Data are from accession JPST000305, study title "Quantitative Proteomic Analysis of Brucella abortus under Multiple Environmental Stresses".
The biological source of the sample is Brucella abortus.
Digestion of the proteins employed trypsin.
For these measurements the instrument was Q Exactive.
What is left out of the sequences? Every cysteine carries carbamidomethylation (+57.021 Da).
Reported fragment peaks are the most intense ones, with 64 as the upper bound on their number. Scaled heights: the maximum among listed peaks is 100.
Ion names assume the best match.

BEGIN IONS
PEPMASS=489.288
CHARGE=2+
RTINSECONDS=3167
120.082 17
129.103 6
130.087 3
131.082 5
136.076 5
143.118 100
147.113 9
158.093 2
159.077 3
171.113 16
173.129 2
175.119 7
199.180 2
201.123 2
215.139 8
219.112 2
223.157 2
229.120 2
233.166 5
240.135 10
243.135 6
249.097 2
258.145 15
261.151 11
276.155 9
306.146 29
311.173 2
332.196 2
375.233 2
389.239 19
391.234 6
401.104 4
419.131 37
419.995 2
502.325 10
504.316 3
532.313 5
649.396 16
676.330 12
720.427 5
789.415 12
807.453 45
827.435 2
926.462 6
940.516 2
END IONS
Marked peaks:
  120.08 imm. F
  129.10 y1-18
  130.09 y1-17
  131.08 internal SA-28
  143.12 a2
  147.11 y1
  159.08 internal SA
  171.11 b2
  173.13 internal IS-28
  201.12 internal IS
  215.14 internal IE-28
  219.11 internal AF
  240.14 b3-18
  243.14 internal IE
  258.15 b3
  276.16 y2
  306.15 internal SAF
  311.17 b4-18
  332.20 internal AFI
  389.24 y3
  502.33 y4
  649.40 y5
  720.43 y6
  807.45 y7
Ranking:
1) GISAFIIEK | high
Elemental formula: C46H76N10O13
Calculated mass: 976.5593 Da
Intensity explained: 72%
Cleavages seen: 7 of 8
Protein match: Isovaleryl-CoA dehydrogenase, mitochondrial (ivd, Q57FZ2)
Position in protein: 190-198
Species: Brucella abortus
Stretches of unproven order: G1-I2